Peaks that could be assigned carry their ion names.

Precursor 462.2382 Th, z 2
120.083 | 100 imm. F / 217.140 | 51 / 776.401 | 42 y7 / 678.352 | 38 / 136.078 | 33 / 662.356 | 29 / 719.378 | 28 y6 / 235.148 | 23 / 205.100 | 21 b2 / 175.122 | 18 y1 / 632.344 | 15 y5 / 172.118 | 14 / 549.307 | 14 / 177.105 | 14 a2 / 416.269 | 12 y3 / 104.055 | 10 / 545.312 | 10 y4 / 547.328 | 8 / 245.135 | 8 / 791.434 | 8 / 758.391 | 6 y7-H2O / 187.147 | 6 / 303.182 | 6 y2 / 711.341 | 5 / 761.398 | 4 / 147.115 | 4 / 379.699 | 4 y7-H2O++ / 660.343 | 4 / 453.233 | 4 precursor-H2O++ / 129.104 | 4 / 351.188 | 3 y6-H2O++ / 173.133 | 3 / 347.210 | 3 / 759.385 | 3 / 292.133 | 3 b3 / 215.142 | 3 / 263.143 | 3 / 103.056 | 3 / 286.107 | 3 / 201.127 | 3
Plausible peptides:
  FGSSELQR - confident
Monoisotopic mass: 922.4508 Da; Matched intensity: 50%; Cleavages seen: 7 of 7; From protein: Protein DltD (dltD, A0A291KH91); Protein positions: 68-75; Protein's organism: Brochothrix thermosphacta; Precursor neutral mass: 922.462 Da; Peptide ends: one end was not made by the enzyme; Order not fixed by the main ion series: none

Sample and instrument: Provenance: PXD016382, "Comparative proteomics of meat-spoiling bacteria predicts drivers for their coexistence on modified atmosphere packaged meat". The sample: material: bacterial cells; medium: meat simulation medium; time: exponential growth phase. The peptides come from proteins digested with trypsin. Instrument and fragmentation method: Q Exactive HF-X, HCD.